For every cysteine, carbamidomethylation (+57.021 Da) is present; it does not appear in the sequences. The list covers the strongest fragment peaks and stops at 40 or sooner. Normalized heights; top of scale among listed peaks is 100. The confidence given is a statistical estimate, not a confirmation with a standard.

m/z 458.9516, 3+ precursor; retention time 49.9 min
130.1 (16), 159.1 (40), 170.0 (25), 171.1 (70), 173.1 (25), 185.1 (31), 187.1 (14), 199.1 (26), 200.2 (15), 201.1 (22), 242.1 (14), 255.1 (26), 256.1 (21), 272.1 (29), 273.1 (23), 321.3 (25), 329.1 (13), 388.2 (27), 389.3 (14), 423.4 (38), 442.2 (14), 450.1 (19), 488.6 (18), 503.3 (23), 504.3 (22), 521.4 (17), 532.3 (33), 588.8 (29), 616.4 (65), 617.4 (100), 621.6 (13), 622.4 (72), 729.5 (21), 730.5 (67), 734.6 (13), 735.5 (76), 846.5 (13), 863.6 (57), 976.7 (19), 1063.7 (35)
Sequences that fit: {"VVISLQLTAEK[+8.0142]R[+10.0083]": "very strong, 99%"}
Calculated mass: 1373.8361 Da | Mass error: -2.3 ppm | Explained intensity: 47% | Cleavages seen: 9 of 11 | Species: Homo sapiens | Observed mass: 1373.833 Da | Stretches of unproven order: A9-E10
What each peak is: 171.1 -> a2, 185.1 -> y1, 199.1 -> b2, 321.3 -> y2, 423.4 -> y7-H2O^2+, 488.6 -> y8^2+, 503.3 -> y4-H2O, 521.4 -> y4, 532.3 -> y9^2+, 588.8 -> y10^2+, 622.4 -> y5, 735.5 -> y6, 846.5 -> y7-NH3, 863.6 -> y7, 976.7 -> y8, 1063.7 -> y9

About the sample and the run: The sample is from Homo sapiens. Sample details: strain: HEK293 Flp-In T-REx; material: whole cell lysate; medium: SILAC DMEM high glucose with 10% dialyzed FBS; time: 72 h after siRNA transfection; silac mix: TRABD siRNA versus non-targeting siRNA. The protein sample was treated with trypsin for digestion. Setup: Orbitrap Ascend, HCD. Fragments were measured at unit resolution, so match them within 0.5 m/z.